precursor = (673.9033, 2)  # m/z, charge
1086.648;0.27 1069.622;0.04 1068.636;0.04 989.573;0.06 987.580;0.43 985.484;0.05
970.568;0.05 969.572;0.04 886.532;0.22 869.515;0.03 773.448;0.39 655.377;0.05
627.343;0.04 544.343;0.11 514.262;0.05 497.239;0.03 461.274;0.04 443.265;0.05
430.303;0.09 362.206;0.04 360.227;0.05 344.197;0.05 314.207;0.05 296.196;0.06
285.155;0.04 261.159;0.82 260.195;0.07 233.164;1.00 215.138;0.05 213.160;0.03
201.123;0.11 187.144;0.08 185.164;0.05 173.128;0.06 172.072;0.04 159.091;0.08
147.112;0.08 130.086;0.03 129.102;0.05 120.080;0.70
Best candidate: FLVTLTQNGLIK (prob. 0.99)
Mods: none; Monoisotopic mass: 1345.7969 Da; Error: -3.6 ppm; Explained intensity: 92%; Cleavages seen: 8 of 11; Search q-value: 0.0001; Neutral mass: 1345.792 Da; Residues the ladder does not order: F1-L2, T6-Q7, G9-L10
Ion assignments: a2 at 233.164, b2 at 261.159, immonium F at 120.080, y9 at 987.580, y7 at 773.448, y10 at 1086.648, y8 at 886.532, VT internal at 201.123, y5 at 544.343, y4 at 430.303, y1 at 147.112, TL-CO internal at 187.144, y2 at 260.195, LVT-H2O internal at 296.196, VT-CO internal at 173.128, b3 at 360.227, y6-NH3 at 655.377, LV-CO internal at 185.164, TL internal at 215.138, y1-H2O at 129.102, y9-H2O isotope at 970.568, LVT internal at 314.207, b4-H2O at 443.265, NG internal at 172.072, NGL internal at 285.155, b4 at 461.274, y9-H2O at 969.572, y10-H2O at 1068.636, y1-NH3 at 130.086, LV internal at 213.160

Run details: Digested with trypsin. Instrument and fragmentation method: Orbitrap Exploris 480, HCD.